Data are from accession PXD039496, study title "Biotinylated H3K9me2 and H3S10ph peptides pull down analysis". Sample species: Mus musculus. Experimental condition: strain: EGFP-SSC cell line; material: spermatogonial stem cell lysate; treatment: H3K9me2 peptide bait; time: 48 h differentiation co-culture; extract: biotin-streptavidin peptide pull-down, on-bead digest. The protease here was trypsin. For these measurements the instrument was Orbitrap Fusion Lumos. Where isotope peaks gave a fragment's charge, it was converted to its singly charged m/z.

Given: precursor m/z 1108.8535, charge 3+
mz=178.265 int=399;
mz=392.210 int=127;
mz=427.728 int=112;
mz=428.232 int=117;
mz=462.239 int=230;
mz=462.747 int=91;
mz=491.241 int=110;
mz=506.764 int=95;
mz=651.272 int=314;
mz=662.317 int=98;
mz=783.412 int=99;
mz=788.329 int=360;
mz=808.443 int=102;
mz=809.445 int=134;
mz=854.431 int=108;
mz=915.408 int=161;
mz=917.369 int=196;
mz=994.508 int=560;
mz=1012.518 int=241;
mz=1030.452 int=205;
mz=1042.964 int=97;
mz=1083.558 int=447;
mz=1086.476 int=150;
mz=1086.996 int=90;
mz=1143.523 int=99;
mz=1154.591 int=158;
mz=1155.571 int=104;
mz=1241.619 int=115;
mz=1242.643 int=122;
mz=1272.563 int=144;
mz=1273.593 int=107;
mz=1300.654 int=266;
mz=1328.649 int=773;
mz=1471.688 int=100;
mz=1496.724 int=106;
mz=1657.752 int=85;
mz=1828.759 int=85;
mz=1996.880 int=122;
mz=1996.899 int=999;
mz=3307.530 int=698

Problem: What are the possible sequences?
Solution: RPAASSAAAASAAASSPAGGGGEAQELLEHC(cam)GVC(cam)R
Posterior probability: 99%

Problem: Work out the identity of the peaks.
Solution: 491.24 [y(4)]; 651.27 [y(5)]; 788.33 [y(6)]; 917.37 [y(7)]; 1030.45 [y(8)]; 1143.52 [y(9)]; 1272.56 [y(10)]; 1471.69 [y(12)]; 1657.75 [y(14)]; 1996.90 [y(19)]; 783.41 [b(9)]; 392.21 [b(9)++]; 427.73 [b(10)++]; 1012.52 [b(12)]; 506.76 [b(12)++]; 1083.56 [b(13)]; 1154.59 [b(14)]; 1241.62 [b(15)]; 1328.65 [b(16)]; 1496.72 [b(18)]; 462.24 [b(11)-H2O++]; 994.51 [b(12)-H2O]; 1300.65 [a(16)]; 428.23 [b(10)++ M+1]

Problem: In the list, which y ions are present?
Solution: y4, y5, y6, y7, y8, y9, y10, y12, y14 and y19.

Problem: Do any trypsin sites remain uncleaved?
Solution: Zero missed sites.